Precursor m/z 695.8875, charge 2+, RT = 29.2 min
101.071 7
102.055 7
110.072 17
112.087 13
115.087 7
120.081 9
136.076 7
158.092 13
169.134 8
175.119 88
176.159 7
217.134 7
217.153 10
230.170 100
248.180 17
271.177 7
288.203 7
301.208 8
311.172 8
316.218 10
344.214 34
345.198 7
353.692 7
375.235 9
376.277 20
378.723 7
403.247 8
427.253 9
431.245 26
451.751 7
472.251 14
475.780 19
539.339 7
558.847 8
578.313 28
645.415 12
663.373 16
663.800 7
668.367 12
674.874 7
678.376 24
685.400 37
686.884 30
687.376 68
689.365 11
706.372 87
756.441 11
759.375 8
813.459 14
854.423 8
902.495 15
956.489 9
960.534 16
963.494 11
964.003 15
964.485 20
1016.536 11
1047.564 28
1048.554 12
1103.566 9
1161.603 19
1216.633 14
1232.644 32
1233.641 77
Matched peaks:
ion	m/z
y1 +R	175.119
y2 +L	288.203
y3 +S	375.235
y6 +PVN	685.400
y7 +Q	813.459
y8 +F	960.534
y9 +S	1047.564
b1 +[TMT6plex]-N	344.214
b2 +S	431.245
b3 +F	578.313
b4 +Q	706.372
b6 +PV	902.495
b7 +N	1016.536
b8 +S	1103.566
y1-17	158.092
y2-17	271.177
y4-17	472.251
y6-17	668.367
a1	316.218
a2	403.247
a4	678.376
prec-18^2+	686.884
prec-17^2+	687.376
internal PVN	311.172
imm. Q	101.071
imm. R-17	112.087
imm. F	120.081
whole tag	230.170
Top hit: [TMT6plex]-NSFQPVNSLR
Probability correct: 99%
Could also be: none found
Mods: a TMT 6/10/11-plex tag on the N-terminus; Theoretical neutral mass: 1389.7568 Da; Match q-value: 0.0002; Stretches of unproven order: P5-V6

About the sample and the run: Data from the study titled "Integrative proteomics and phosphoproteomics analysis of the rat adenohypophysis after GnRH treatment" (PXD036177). The sample comes from Rattus norvegicus. The sample: material: adenohypophysis; multiplexed conditions: negative control and GnRH (gonadorelin) treated. Digest: trypsin. MS instrument: Q Exactive HF | fragmentation: HCD.